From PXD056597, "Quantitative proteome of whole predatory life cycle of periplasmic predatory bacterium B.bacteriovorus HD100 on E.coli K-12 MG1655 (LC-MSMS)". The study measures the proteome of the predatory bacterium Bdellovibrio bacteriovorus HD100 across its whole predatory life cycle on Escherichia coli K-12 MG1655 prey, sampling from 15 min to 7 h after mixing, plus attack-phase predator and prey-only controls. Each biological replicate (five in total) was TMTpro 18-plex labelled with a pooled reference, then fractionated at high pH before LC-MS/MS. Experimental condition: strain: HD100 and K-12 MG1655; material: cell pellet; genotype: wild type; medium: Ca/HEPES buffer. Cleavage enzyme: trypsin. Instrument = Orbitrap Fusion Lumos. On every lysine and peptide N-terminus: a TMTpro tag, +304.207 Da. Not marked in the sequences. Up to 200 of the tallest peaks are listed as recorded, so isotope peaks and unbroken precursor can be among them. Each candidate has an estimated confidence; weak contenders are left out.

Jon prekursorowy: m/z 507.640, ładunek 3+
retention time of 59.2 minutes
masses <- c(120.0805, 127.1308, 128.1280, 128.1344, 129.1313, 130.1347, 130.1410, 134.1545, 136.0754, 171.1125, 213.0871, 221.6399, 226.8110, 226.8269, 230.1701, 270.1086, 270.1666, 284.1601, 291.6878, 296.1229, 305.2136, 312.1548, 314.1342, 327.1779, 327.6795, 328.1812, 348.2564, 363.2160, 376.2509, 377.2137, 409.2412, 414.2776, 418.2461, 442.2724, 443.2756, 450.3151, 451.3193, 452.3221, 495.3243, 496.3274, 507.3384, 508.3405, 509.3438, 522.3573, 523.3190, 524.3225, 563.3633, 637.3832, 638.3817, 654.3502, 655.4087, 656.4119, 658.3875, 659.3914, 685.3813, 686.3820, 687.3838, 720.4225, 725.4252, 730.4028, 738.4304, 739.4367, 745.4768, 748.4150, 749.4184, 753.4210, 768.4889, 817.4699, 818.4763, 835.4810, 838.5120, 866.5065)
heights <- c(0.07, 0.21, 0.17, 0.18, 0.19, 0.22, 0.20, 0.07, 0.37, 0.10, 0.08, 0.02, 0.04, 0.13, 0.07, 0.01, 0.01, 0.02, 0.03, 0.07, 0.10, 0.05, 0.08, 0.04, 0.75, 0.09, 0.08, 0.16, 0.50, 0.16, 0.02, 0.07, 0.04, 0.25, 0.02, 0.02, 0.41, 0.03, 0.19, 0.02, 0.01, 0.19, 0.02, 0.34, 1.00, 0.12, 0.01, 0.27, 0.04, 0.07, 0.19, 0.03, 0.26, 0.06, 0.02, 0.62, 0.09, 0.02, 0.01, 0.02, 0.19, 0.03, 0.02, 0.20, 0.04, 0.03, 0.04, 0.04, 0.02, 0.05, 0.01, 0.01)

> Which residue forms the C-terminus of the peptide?
Lysine, written K.

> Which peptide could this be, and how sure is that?
HPDVIFGK - high, 85%; HPDVVFAK - very low, 10%
Another sequence also explains some of the peaks.

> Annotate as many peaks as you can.
y1 at 451.3193; y3 at 655.4087; y4 at 768.4889; b1 at 442.2724; b1^2 at 221.6399; b2^2 at 270.1666; b3 at 654.3502; b3^2 at 327.6795; b4 at 753.4210; b4^2 at 377.2137; b5 at 866.5065; a1 at 414.2776; a4 at 725.4252; a5 at 838.5120; internal PDV at 312.1548; Imm-F at 120.0805; cleaved tag at 305.2136; tag reporter at 127.1308; tag reporter at 128.1280; tag reporter at 128.1344; tag reporter at 129.1313; tag reporter at 130.1347; tag reporter at 130.1410; tag reporter at 134.1545; b3^2 M+1 at 328.1812; b1 M+1 at 443.2756; y1 M+1 at 452.3221; y3 M+1 at 656.4119
Looks chimeric with: AFYPTDAK (3+, m/z 507.63): y2 at 522.3573; b2 at 523.3190; y3 at 637.3832; b3 at 686.3820; y4 at 738.4304; y5 at 835.4810